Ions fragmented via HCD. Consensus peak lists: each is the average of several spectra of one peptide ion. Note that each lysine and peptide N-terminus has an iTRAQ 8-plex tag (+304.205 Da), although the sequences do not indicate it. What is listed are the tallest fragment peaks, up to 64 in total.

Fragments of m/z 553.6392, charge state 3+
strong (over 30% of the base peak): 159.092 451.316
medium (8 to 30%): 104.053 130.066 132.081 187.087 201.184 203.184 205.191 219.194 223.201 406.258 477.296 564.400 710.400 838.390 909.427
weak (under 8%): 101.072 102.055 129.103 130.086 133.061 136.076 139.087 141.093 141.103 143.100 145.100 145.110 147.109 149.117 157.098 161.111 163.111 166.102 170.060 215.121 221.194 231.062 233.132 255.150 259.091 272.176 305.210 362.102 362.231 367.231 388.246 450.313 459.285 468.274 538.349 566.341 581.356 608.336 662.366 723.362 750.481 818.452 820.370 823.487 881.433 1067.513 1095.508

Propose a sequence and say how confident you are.
TAMDDAWLK [99%]

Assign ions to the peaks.
104.053: immonium M; 159.092: immonium W; 231.062: internal DD; 305.210: cleaved tag; 362.102: internal MDD; 367.231: y3-NH3++; 406.258: b1; 451.316: y1; 459.285: b2-H2O; 477.296: b2; 564.400: y2; 608.336: b3; 723.362: b4; 750.481: y3; 838.390: b5; 881.433: a6; 909.427: b6; 1067.513: a7; 1095.508: b7

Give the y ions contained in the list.
y1, y2 and y3.